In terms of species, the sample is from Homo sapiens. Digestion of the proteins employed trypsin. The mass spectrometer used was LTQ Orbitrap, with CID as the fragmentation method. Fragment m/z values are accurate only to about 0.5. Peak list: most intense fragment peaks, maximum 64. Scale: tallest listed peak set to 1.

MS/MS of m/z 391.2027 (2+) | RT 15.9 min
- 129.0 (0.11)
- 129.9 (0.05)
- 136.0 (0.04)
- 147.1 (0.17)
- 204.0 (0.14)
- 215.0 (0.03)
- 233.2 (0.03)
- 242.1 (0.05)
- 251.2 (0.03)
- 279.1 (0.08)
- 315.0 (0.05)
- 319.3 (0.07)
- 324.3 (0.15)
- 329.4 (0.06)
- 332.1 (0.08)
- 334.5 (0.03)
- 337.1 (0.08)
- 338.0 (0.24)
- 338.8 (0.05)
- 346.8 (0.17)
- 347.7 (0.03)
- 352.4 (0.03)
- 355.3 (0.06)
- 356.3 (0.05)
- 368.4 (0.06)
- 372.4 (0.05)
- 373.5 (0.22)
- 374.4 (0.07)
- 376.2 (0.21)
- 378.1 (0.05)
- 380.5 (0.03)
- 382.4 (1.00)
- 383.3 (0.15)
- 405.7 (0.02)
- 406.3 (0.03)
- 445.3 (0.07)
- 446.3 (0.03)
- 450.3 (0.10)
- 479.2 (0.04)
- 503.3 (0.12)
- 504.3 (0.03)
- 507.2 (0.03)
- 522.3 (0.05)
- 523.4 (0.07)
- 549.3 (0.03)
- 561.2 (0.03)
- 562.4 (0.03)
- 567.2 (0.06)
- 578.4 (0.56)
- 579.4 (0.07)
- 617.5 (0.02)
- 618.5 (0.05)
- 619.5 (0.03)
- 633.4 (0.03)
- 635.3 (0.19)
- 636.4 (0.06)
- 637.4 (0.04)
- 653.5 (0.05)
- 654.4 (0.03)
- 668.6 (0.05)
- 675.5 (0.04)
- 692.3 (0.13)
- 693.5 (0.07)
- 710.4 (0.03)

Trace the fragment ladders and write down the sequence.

Precursor (2+) at m/z 391.2027: neutral mass 780.391 Da.

y ions: C-terminus first, starting mass water plus a proton (19.018):
y 147.1: +128.1 = possibly K/Q, or A + G
y 204.0: +56.9 = G
y 332.1: +128.1 = K/Q
y 445.3: +113.2 = L/I
y 710.4: +265.1 = possibly H + K/Q
From: last y ion; to: whole peptide (MH+); difference: 71.0 = A

We read the b series from the N-terminus, starting from a proton (1.007):
b 129.0: +128.0 = possibly K/Q, or A + G
b 337.1: +208.1 = possibly A + H
b 450.3: +113.2 = L/I
b 578.4: +128.1 = K/Q
b 635.3: +56.9 = G
b 692.3: +57.0 = G
From the last b ion to the whole peptide (MH+, less water): 71.1 = A

Across the two ladders, b 129.0 to the complement of y 710.4: 57.0 = G

The steps fix AG<208.1>L(K/Q)GGA, where a mass stands for residues that they leave open. I and L are not distinguished.

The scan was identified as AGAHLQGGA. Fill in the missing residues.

The gap of 208.1 is AH, calculated 208.096.
The whole peptide comes to 780.388 Da, against 780.391 measured.

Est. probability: 99%
Identified fragments: 129.0 b2, 147.1 y2, 204.0 y3, 332.1 y4, 337.1 b4, 382.4 prec-H2O++, 445.3 y5, 446.3 y5 13C, 450.3 b5, 561.2 b6-NH3, 578.4 b6, 579.4 b6 13C, 635.3 b7, 692.3 b8, 693.5 b8 13C, 710.4 y8